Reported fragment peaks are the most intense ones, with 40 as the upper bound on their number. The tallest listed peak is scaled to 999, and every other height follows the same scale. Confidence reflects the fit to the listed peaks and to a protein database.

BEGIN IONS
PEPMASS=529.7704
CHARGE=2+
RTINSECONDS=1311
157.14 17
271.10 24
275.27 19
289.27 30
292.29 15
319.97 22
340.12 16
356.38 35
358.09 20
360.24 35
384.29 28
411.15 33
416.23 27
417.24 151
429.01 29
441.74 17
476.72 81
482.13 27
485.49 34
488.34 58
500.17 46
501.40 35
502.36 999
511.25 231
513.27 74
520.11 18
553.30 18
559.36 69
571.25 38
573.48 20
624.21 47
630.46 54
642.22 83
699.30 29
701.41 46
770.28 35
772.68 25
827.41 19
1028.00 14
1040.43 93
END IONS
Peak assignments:
| m/z | ion |
|---|---|
| 157.14 | y1-H2O |
| 271.10 | y3-H2O |
| 289.27 | y3 |
| 358.09 | b5 |
| 360.24 | y4 |
| 411.15 | b6-H2O |
| 417.24 | y5 |
| 482.13 | b7-H2O |
| 488.34 | y6 |
| 500.17 | b7 |
| 553.30 | b8-H2O |
| 559.36 | y7 |
| 571.25 | b8 |
| 624.21 | b9-H2O |
| 630.46 | y8 |
| 642.22 | b9 |
| 699.30 | b10 |
| 701.41 | y9 |
| 770.28 | b11 |
| 827.41 | b12 |
Sequence: ASGAAAAAAGAGGR, very strong, 99%
Mods: none
Theoretical neutral mass: 1057.5265 Da
Precursor error: -0.2 ppm
Matched intensity: 32%
Backbone bonds with an ion: 8 of 13
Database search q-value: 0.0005
Protein's organism: Nephila pilipes
Measured neutral mass: 1057.526 Da
Peptide ends: one end was not made by the enzyme

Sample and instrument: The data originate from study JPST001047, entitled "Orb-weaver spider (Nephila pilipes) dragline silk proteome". The sample material stems from Nephila pilipes. Experimental condition: material: dragline silk. The proteins underwent trypsin digestion. Measurements were performed with LTQ Orbitrap as the instrument. Fragment tolerance: 0.5 m/z.